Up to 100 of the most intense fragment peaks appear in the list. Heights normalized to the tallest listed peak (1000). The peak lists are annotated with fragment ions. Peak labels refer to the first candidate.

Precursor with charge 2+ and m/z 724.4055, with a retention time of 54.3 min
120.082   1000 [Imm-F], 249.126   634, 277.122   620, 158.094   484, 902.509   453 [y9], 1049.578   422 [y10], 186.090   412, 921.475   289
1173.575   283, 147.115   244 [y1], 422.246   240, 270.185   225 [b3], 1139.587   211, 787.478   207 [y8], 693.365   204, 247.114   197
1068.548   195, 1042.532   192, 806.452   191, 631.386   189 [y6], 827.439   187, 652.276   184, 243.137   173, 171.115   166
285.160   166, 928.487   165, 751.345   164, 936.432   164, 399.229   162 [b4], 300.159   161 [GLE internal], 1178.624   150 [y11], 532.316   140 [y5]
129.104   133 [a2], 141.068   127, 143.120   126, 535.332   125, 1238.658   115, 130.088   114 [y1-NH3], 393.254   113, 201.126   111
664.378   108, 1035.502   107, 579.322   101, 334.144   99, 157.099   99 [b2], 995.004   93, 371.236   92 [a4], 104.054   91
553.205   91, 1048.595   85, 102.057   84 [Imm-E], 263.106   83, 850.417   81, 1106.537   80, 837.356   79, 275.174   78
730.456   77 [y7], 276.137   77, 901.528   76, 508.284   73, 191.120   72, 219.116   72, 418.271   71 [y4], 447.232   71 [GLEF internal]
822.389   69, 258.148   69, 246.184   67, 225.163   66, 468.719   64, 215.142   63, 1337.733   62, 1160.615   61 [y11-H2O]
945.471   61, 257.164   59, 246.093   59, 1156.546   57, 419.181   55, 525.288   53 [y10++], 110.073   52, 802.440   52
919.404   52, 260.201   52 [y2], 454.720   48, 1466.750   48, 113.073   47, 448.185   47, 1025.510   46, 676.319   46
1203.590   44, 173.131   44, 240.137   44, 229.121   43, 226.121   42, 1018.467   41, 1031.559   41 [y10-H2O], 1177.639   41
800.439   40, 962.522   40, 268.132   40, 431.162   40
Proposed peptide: VGLEFN[Deamidated]GVVNSALK 99%
Precursor mass error: +17.0 ppm; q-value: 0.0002; Residues the ladder does not order: V1-G2, S11-A12

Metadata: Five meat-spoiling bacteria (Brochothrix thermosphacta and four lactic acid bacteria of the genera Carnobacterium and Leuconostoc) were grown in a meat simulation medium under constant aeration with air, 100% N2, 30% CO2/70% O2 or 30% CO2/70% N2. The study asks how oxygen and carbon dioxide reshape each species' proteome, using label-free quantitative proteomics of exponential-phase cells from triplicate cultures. Sample details: material: bacterial cells; medium: meat simulation medium; time: exponential growth phase. Digestion enzyme: trypsin. Which instrument and fragmentation? Q Exactive HF-X and HCD.